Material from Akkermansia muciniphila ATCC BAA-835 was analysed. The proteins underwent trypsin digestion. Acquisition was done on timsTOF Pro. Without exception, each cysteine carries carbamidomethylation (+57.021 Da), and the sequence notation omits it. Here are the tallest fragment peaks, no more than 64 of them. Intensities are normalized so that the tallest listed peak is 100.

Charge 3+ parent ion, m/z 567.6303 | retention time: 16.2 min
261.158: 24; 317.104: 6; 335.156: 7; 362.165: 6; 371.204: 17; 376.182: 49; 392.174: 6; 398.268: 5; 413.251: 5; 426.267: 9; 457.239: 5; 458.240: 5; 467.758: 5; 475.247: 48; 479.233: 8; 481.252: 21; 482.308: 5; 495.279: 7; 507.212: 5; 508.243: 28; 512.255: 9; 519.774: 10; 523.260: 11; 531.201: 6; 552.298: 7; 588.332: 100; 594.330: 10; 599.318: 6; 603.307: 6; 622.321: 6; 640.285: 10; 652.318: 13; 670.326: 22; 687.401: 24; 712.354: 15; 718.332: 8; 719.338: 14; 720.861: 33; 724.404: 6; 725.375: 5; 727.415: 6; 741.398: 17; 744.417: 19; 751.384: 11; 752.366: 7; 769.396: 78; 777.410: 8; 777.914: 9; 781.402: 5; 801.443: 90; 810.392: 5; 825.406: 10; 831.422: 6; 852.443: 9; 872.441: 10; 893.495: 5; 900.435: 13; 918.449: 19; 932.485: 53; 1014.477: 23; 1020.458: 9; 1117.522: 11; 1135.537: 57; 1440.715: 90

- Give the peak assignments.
  588.332 is y6; 801.443 is y9; 1440.715 is b15; 769.396 is b8; 932.485 is y10; 376.182 is y4; 475.247 is y5; 720.861 is b15^2+; 261.158 is b2; 687.401 is y7; 1014.477 is b11; 670.326 is b7; 744.417 is y8; 741.398 is a8; 712.354 is y16-NH3^2+; 900.435 is b9; 652.318 is b7-H2O; 751.384 is b8-H2O; 872.441 is a9; 512.255 is b5; 777.914 is y17^2+ 13C; 777.410 is y17^2+; 479.233 is b10^2+; 458.240 is y10-NH3^2+; 457.239 is y5-H2O

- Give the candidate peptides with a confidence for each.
  * FIGGHGTVMGGVIVDGGK - very high

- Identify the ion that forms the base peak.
  That peak, m/z 588.332, is y6: the last 6 residues (IVDGGK), charge 1+.

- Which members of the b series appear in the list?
  b2, b5, b7, b8, b9, b10, b11 and b15.

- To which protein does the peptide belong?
  O-acetylhomoserine/O-acetylserine sulfhydrylase (Amuc_2013, B2UP52), residues 210 to 227.